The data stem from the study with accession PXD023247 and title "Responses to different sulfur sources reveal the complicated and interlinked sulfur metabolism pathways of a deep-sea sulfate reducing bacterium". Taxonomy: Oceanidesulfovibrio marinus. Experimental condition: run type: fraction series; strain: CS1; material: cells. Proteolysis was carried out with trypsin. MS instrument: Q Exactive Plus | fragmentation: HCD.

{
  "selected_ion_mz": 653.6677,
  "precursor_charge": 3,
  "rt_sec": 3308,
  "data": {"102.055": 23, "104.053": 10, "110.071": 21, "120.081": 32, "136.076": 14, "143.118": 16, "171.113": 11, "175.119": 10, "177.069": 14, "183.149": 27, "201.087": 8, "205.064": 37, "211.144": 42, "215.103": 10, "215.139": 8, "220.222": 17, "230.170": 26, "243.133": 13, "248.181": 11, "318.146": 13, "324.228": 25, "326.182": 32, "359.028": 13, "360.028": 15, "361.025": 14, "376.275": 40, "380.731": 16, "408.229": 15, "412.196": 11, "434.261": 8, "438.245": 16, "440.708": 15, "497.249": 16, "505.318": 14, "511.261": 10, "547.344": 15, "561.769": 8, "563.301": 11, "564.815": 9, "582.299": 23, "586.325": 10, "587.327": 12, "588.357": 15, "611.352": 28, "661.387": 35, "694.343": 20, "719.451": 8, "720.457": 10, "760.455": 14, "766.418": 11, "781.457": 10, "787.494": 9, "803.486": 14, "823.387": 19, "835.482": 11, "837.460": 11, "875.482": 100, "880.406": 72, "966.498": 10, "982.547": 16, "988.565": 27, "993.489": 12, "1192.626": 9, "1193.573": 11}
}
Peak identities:
mz,ion
326.182,y3
511.261,y5
582.299,y6
766.418,y8
837.460,y9
966.498,y10
563.301,b3
694.343,b4
823.387,b5
880.406,b6
993.489,b7
1193.573,b9
171.113,y2-H2O
102.055,imm. E
104.053,imm. M
110.071,imm. H
120.081,imm. F
230.170,cleaved tag
Leading candidate: (tmt)-EFGMEGIEALAANAHGL - confident, 99%
Modified residues: a TMT 6/10/11-plex tag on the N-terminus | Molecular formula: C83[13C]4H136N21[15N]O27S | Monoisotopic mass: 1957.9771 Da | Explained intensity: 31% | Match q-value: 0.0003 | From protein: ABC transporter substrate-binding protein (E8L03_11720, A0ABX6NG55) | Residues: 192-208 | Taxon: Oceanidesulfovibrio marinus | Observed mass: 1957.981 Da | Order not shown by the fragments: E1-G3, L10-A11, N13-A14, H15-L17